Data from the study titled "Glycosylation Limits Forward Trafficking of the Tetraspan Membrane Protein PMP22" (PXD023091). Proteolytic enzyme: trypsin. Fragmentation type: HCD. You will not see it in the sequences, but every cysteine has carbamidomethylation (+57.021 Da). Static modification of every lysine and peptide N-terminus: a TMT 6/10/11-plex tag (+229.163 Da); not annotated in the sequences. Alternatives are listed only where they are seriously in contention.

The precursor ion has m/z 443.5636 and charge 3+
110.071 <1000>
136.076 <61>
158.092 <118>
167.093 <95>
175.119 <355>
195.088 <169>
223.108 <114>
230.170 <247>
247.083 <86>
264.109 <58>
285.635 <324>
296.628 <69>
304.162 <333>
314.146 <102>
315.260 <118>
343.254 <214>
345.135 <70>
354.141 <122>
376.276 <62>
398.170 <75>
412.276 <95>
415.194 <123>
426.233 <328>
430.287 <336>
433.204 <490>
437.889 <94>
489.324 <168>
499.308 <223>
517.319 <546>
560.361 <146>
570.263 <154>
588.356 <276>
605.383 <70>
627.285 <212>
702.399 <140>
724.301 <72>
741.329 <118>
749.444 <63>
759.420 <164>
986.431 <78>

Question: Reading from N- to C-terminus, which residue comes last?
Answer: Arginine, written R.

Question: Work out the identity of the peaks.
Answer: 175.12 (y1 +R) | 304.16 (y2 +E) | 433.20 (y3 +E) | 570.26 (y4 +H) | 285.64 (y4 2+) | 627.29 (y5 +G) | 314.15 (y5 2+) | 741.33 (y6 +N) | 986.43 (y9 +SSA) | 343.25 (b1 +L) | 430.29 (b2 +S) | 517.32 (b3 +S) | 588.36 (b4 +A) | 702.40 (b5 +N) | 759.42 (b6 +G) | 158.09 (y1-NH3) | 415.19 (y3-H2O) | 724.30 (y6-NH3) | 398.17 (y7-NH3 2+) | 412.28 (b2-H2O) | 499.31 (b3-H2O) | 315.26 (a1) | 489.32 (a3) | 560.36 (a4) | 437.89 (precursor-NH3 3+) | 167.09 (int GH-CO) | 195.09 (int GH) | 110.07 (immonium H) | 230.17 (tag ion)

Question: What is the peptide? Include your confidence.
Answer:
- LSSANGHEER: 0.99

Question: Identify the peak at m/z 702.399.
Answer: The ion observed at m/z 702.399 is b5. It represents the first 5 residues (LSSAN), charge 1+.